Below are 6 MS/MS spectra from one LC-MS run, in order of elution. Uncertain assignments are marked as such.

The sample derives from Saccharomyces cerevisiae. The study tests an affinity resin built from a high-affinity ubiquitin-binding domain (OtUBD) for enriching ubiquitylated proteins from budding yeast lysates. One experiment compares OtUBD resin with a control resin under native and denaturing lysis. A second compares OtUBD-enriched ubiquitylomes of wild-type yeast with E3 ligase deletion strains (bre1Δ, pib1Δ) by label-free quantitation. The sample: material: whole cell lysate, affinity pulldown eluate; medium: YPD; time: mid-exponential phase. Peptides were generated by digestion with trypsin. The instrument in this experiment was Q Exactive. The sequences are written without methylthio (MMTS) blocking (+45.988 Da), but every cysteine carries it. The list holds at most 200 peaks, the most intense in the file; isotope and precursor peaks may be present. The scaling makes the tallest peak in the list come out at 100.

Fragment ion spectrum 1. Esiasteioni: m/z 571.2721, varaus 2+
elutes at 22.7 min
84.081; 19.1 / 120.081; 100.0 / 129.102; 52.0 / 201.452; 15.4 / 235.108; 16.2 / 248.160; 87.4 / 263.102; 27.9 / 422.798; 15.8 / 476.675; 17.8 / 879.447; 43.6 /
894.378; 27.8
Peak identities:
248.160: y_2
879.447: y_8
263.102: b_2
894.378: b_8
129.102: y_1-H2O
235.108: a_2
84.081: imm(K-NH3)
120.081: imm(F)
Potential peptides:
#1 FDSTAKEDTK: toss-up, 60%
#2 other: toss-up, 40%

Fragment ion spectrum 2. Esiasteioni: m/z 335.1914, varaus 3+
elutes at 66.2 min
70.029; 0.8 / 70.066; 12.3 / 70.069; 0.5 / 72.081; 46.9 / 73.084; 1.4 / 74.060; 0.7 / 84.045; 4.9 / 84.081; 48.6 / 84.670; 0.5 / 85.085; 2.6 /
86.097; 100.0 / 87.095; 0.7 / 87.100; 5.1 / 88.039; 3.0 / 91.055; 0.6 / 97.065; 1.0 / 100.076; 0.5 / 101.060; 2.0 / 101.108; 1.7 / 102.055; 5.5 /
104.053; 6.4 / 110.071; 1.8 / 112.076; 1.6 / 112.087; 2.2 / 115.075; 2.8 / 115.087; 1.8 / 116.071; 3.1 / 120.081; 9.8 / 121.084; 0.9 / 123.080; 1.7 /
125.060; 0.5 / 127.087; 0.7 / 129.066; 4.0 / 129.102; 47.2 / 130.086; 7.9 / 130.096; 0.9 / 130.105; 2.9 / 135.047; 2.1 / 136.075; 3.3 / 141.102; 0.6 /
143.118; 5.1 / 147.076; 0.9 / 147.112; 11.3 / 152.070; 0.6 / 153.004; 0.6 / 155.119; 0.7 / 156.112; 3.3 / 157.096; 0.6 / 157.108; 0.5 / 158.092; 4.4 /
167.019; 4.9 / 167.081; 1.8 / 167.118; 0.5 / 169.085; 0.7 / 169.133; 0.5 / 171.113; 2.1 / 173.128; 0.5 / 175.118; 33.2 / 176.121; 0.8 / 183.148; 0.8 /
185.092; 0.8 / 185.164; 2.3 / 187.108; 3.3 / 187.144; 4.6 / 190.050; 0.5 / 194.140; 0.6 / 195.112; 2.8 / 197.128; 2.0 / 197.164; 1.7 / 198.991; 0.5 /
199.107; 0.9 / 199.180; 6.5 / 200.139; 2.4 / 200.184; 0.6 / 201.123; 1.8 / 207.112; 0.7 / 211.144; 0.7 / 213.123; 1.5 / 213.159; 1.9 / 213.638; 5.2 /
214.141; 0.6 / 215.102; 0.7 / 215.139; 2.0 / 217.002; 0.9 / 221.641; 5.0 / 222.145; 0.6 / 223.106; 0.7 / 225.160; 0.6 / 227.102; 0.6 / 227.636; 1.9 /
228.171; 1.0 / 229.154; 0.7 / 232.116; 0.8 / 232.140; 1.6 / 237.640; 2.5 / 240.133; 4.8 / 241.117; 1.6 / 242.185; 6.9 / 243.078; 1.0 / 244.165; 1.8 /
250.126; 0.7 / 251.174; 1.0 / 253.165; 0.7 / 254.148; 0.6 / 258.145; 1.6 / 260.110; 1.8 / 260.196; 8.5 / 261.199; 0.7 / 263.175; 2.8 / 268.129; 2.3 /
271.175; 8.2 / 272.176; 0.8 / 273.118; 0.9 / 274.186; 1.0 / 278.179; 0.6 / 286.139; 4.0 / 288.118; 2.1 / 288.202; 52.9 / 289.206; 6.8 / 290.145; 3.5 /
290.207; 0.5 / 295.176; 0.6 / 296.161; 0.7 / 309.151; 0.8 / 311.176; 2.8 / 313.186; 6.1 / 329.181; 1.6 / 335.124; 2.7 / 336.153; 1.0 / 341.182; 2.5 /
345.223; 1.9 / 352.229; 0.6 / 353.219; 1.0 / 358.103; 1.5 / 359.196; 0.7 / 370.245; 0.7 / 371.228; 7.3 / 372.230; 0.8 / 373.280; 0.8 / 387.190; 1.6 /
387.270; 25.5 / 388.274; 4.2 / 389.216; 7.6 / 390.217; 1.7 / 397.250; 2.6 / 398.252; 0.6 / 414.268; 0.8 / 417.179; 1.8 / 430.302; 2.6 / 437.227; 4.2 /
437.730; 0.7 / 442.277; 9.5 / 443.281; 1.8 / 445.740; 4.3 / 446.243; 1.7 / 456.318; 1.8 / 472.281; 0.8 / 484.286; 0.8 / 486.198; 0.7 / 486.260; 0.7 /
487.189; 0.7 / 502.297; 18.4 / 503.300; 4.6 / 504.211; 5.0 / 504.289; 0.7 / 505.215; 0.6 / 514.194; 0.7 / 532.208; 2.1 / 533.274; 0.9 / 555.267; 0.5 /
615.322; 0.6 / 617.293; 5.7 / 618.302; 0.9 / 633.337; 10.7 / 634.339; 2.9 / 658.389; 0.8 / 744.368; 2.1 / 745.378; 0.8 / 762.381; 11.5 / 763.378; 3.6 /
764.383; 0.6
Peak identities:
175.118: y_1
288.202: y_2
387.270: y_3
194.140: y_3++
502.297: y_4
633.337: y_5
762.381: y_6
445.740: y_7++
242.185: b_2
371.228: b_3
617.293: b_5
309.151: b_5++
157.108: y_1-H2O
158.092: y_1-NH3
271.175: y_2-NH3
370.245: y_3-NH3
484.286: y_4-H2O
615.322: y_5-H2O
744.368: y_6-H2O
437.227: y_7-NH3++
225.160: b_2-NH3
353.219: b_3-H2O
185.164: VL-CO internal
187.108: DV-CO internal
213.159: VL internal
215.102: DV internal
240.133: KE-H2O internal
258.145: KE internal
504.211: KEMD internal
72.081: imm(V)
84.045: imm(E-H2O)
84.081: imm(K-NH3)
86.097: imm(L/I)
88.039: imm(D)
101.108: imm(K)
102.055: imm(E)
104.053: imm(M)
112.087: imm(R-NH3)
73.084: imm(V) iso1
85.085: imm(K-NH3) iso1
87.100: imm(L/I) iso1
176.121: y_1 iso1
272.176: y_2-NH3 iso1
289.206: y_2 iso1
290.207: y_2 iso2
372.230: b_3 iso1
388.274: y_3 iso1
437.730: y_7-NH3++ iso1
446.243: y_7++ iso1
503.300: y_4 iso1
505.215: KEMD internal iso1
618.302: b_5 iso1
634.339: y_5 iso1
745.378: y_6-H2O iso1
763.378: y_6 iso1
764.383: y_6 iso2
Potential peptides:
#1 LKEMDVLR: near certain, 99%
Monoisotopic mass: 1002.5532 Da | Mass error: -0.8 ppm | Protein: Protein GCN20 (GCN20, P43535) | Residues: 297-304

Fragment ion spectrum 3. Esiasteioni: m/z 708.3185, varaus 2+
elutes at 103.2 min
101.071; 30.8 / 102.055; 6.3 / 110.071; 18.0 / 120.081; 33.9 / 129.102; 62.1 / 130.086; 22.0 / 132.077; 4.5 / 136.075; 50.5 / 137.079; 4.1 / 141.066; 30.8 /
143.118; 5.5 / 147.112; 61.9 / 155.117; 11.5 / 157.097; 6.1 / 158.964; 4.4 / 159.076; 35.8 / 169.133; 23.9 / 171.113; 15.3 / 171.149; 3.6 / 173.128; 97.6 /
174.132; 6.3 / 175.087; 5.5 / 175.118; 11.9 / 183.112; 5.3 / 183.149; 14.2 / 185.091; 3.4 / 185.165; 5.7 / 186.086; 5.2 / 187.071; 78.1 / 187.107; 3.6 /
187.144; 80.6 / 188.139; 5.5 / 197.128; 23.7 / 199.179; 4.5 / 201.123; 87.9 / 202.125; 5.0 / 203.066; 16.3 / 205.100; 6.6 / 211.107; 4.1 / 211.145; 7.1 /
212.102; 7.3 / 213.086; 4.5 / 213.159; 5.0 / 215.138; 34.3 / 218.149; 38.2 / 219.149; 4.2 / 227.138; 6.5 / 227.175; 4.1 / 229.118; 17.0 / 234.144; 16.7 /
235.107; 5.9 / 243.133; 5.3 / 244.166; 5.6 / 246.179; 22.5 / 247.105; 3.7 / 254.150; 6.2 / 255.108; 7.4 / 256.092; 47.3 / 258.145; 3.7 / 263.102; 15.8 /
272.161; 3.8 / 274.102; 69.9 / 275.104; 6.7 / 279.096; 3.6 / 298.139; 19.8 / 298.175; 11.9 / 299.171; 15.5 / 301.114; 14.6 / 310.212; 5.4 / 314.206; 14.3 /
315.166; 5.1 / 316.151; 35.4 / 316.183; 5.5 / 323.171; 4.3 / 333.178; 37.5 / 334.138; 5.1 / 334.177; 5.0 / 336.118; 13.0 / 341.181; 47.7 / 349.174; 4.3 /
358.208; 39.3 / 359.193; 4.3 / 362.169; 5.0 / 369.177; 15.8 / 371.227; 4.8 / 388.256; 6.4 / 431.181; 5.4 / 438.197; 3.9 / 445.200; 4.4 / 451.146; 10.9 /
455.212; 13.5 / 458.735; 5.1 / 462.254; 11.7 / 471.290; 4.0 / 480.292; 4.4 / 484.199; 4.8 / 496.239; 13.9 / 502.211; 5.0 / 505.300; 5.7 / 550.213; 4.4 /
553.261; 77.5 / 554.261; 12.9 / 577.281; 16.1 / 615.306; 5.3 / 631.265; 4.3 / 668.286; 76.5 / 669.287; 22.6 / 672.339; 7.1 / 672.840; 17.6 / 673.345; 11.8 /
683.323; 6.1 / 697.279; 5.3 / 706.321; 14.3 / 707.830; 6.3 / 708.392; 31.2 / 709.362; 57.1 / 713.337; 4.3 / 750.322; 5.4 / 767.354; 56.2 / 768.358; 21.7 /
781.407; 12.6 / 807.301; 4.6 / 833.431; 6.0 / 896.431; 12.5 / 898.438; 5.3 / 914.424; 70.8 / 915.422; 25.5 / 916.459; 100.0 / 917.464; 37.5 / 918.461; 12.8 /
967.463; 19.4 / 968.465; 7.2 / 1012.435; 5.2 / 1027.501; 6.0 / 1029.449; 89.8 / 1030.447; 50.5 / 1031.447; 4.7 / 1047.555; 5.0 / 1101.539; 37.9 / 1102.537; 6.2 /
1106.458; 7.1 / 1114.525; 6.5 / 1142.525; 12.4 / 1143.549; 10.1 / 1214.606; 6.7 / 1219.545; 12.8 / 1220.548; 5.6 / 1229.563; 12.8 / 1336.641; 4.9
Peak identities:
147.112: y_1
218.149: y_2
333.178: y_3
496.239: y_4
553.261: y_5
668.286: y_6
767.354: y_7
914.424: y_8
1029.449: y_9
1142.525: y_10
1229.563: y_11
187.071: b_2
274.102: b_3
502.211: b_5
129.102: y_1-H2O
130.086: y_1-NH3
201.123: y_2-NH3
315.166: y_3-H2O
316.151: y_3-NH3
750.322: y_7-NH3
256.092: b_3-H2O
369.177: b_4-H2O
484.199: b_5-H2O
631.265: b_6-H2O
159.076: a_2
203.066: DS internal
229.118: LD internal
235.107: DF-CO internal
263.102: DF internal
279.096: YD internal
336.118: DGY internal
362.169: DFV internal
451.146: DGYD internal
120.081: imm(F)
136.075: imm(Y)
137.079: imm(Y) iso1
202.125: y_2-NH3 iso1
275.104: b_3 iso1
334.177: y_3 iso1
554.261: y_5 iso1
669.287: y_6 iso1
768.358: y_7 iso1
915.422: y_8 iso1
1030.447: y_9 iso1
1031.447: y_9 iso2
Potential peptides:
#1 ADSLDFVDGYDAK: near certain, 99%
Monoisotopic mass: 1414.6252 Da | Mass error: -2.0 ppm | Protein: Nonsense-mediated mRNA decay protein 5 (NMD5, P46970) | Residues: 975-987

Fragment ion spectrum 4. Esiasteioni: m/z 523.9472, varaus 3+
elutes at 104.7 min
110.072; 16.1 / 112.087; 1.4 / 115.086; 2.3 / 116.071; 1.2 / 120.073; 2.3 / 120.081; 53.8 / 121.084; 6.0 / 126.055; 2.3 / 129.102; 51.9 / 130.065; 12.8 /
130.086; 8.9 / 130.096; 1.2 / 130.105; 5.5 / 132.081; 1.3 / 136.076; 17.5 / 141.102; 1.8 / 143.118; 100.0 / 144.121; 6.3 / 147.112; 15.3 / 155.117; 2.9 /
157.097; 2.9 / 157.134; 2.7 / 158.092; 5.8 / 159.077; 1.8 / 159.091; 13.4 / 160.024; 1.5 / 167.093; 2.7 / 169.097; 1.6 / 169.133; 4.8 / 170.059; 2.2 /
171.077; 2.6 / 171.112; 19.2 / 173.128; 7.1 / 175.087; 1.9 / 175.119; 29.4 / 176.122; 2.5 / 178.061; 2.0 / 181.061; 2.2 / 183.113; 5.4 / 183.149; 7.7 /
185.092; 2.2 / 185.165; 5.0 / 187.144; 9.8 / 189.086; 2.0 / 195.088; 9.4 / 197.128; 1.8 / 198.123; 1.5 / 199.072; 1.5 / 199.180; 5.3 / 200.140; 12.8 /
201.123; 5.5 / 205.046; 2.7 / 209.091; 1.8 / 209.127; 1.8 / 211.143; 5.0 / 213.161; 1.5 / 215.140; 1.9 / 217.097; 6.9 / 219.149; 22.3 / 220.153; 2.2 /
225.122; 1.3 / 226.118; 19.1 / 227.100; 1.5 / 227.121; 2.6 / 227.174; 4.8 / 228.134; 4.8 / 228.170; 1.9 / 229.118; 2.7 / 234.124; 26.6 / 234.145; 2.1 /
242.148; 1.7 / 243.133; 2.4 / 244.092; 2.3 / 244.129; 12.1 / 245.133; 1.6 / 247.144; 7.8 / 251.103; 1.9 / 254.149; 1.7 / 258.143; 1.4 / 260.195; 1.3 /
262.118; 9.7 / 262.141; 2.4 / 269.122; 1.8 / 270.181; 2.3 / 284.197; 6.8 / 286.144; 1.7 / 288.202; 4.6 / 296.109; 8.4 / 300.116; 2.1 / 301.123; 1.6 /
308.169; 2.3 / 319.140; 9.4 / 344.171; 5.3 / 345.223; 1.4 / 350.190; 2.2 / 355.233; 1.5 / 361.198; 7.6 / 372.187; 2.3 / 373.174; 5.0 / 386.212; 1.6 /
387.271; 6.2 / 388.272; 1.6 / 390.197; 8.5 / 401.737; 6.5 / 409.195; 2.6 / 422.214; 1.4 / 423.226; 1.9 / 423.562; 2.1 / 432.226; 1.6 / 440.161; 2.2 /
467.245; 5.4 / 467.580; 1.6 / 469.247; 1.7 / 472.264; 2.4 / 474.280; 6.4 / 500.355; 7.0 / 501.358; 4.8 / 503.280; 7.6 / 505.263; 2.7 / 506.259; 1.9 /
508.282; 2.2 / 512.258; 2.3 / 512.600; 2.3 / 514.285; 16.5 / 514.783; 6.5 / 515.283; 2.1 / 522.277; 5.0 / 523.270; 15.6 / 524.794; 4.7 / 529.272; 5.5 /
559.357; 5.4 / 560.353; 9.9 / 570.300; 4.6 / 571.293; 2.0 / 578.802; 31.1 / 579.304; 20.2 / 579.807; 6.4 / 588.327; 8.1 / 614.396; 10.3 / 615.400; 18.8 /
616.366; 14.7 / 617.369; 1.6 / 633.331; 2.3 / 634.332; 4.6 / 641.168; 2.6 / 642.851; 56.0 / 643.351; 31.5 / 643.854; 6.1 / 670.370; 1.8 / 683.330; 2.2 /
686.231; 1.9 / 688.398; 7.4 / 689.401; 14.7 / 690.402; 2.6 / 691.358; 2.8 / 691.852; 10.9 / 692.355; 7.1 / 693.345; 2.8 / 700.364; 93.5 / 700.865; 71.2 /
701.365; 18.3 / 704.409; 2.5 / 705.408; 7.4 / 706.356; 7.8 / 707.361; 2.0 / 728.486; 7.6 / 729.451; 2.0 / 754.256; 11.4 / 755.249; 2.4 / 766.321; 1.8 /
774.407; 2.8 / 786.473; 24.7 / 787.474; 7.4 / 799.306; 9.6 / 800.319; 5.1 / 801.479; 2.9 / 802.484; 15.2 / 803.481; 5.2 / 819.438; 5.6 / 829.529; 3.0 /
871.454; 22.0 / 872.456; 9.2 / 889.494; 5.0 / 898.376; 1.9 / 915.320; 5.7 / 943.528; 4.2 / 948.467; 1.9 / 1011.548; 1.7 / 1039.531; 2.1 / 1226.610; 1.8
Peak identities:
175.119: y_1
361.198: y_2
474.280: y_3
588.327: y_4
774.407: y_5
871.454: y_6
514.285: y_7++
578.802: y_8++
642.851: y_9++
700.364: y_10++
467.245: y_10+++
171.112: b_2
286.144: b_3
350.190: b_6++
158.092: y_1-NH3
344.171: y_2-NH3
571.293: y_4-NH3
634.332: y_9-NH3++
691.358: y_10-H2O++
691.852: y_10-NH3++
143.118: a_2
258.143: a_3
373.174: DKE internal
529.272: DKER internal
112.087: imm(R-NH3)
159.091: imm(W)
144.121: a_2 iso1
176.122: y_1 iso1
467.580: y_10+++ iso1
514.783: y_7++ iso1
515.283: y_7++ iso2
579.304: y_8++ iso1
579.807: y_8++ iso2
643.351: y_9++ iso1
643.854: y_9++ iso2
692.355: y_10-NH3++ iso1
700.865: y_10++ iso1
701.365: y_10++ iso2
872.456: y_6 iso1
Potential peptides:
#1 GLDKERPWNIWR: near certain, 99%
Monoisotopic mass: 1568.8212 Da | Mass error: -0.9 ppm | Protein: Sedoheptulose 1,7-bisphosphatase (SHB17, P36136) | Residues: 121-132

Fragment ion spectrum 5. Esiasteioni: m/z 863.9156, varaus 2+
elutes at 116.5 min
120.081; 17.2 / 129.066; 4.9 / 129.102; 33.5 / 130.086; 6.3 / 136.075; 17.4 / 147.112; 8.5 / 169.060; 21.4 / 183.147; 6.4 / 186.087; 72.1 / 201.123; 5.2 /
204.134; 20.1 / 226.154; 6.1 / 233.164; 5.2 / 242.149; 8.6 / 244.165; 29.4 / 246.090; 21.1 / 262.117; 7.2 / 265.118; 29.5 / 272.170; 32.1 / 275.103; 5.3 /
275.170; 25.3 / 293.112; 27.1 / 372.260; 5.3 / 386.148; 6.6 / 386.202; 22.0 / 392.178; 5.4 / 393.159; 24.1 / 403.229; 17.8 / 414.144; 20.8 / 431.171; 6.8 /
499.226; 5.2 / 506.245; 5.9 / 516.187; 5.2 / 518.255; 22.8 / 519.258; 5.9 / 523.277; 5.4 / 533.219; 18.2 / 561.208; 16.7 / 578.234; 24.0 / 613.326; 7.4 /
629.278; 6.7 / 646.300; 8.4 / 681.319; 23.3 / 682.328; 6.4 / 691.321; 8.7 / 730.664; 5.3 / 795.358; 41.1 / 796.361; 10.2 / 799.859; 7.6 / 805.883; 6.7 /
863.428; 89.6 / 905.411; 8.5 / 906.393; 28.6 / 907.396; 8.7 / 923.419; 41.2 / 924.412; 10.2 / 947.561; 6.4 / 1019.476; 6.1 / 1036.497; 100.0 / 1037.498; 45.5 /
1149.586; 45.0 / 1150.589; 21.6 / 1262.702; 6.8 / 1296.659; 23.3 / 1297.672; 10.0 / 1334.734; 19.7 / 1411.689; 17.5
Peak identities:
147.112: y_1
204.134: y_2
275.170: y_3
403.229: y_4
518.255: y_5
681.319: y_6
795.358: y_7
923.419: y_8
1036.497: y_9
1149.586: y_10
1296.659: y_11
186.087: b_2
431.171: b_4
578.234: b_5
691.321: b_6
129.102: y_1-H2O
130.086: y_1-NH3
386.202: y_4-NH3
905.411: y_8-H2O
906.393: y_8-NH3
1019.476: y_9-NH3
169.060: b_2-NH3
414.144: b_4-NH3
561.208: b_5-NH3
129.066: AG internal
242.149: LQ internal
246.090: MN internal
262.117: NF internal
393.159: MNF internal
506.245: MNFI internal
519.258: LQNY internal
120.081: imm(F)
136.075: imm(Y)
682.328: y_6 iso1
796.361: y_7 iso1
907.396: y_8-NH3 iso1
1037.498: y_9 iso1
1150.589: y_10 iso1
1297.672: y_11 iso1
Potential peptides:
#1 GQMNFILQNYDQAGK: near certain, 99%
Monoisotopic mass: 1725.8145 Da | Mass error: +1.3 ppm | Protein: Mitochondrial import receptor subunit TOM70 (TOM70, P07213) | Residues: 404-418

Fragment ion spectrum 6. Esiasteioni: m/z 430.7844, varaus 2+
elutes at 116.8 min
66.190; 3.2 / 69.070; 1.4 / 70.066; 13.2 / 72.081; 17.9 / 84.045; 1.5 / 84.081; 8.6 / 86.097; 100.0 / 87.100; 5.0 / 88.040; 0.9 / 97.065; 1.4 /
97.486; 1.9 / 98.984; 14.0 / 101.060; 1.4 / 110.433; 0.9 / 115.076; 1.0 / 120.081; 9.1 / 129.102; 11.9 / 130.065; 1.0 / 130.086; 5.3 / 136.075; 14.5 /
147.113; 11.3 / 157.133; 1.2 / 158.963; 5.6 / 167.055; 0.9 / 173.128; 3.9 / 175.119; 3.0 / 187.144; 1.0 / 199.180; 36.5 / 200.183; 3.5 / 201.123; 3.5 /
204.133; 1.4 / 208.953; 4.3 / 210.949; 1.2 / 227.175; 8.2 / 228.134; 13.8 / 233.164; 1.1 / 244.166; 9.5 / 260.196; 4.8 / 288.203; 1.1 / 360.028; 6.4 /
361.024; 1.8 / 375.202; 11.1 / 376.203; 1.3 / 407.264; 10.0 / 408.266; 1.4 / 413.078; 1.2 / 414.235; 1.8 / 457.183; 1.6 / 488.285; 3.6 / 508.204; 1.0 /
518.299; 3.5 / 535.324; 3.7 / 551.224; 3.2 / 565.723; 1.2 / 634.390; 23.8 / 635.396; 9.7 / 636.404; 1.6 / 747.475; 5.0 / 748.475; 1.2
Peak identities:
147.113: y_1
260.196: y_2
407.264: y_3
535.324: y_4
634.390: y_5
747.475: y_6
227.175: b_2
129.102: y_1-H2O
130.086: y_1-NH3
518.299: y_4-NH3
199.180: a_2
228.134: VQ internal
375.202: VQF internal
488.285: IVQF internal
72.081: imm(V)
84.045: imm(Q-NH3)
84.081: imm(K-NH3)
86.097: imm(L/I)
120.081: imm(F)
87.100: imm(L/I) iso1
200.183: a_2 iso1
376.203: VQF internal iso1
408.266: y_3 iso1
635.396: y_5 iso1
636.404: y_5 iso2
748.475: y_6 iso1
Potential peptides:
#1 LIVQFLK: near certain, 99%
Monoisotopic mass: 859.5531 Da | Mass error: +1.3 ppm | Protein: Homoserine O-acetyltransferase (MET2, P08465) | Residues: 443-449